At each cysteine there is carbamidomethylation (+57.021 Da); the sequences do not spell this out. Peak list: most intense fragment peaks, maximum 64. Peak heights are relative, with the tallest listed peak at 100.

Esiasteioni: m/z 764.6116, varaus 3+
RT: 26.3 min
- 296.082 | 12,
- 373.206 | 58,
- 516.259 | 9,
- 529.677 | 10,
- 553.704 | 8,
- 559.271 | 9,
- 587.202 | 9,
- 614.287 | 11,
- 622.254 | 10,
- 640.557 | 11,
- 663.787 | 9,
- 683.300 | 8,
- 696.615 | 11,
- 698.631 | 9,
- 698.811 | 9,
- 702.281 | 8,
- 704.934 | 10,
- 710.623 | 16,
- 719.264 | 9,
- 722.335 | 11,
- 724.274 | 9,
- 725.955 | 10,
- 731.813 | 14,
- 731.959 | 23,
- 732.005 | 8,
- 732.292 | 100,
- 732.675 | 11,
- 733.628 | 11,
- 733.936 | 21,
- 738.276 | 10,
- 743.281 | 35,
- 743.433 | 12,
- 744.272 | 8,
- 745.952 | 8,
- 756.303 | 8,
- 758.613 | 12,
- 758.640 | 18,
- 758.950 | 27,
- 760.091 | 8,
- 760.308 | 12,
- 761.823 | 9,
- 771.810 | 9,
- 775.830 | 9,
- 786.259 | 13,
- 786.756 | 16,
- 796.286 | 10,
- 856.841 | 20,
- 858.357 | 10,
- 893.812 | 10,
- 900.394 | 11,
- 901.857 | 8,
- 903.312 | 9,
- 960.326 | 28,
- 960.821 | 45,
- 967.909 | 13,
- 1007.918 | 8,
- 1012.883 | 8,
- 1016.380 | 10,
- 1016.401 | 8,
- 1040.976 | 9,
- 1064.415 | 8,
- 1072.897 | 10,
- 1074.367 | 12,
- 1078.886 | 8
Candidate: M(ox)DDDSYSHHS(ph)GLEYADPEK, 0.80
Matched peaks: 373.206 is y3, 960.821 is b16++ isotope, 743.281 is p-CH4SO+++, 960.326 is b16++, 758.950 is p-NH3+++, 731.959 is p-H3PO4+++, 856.841 is y14++, 731.813 is y12++, 758.613 is p-H2O+++, 614.287 is y11-H3PO4++, 722.335 is y6, 893.812 is b15-H2O++, 1072.897 is y18++, 903.312 is b8-CH4SO, 559.271 is y5, 587.202 is b10-H3PO4++, 1064.415 is y18-NH3++

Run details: Species sampled: Homo sapiens. Protease: trypsin. Spectra from autoflex.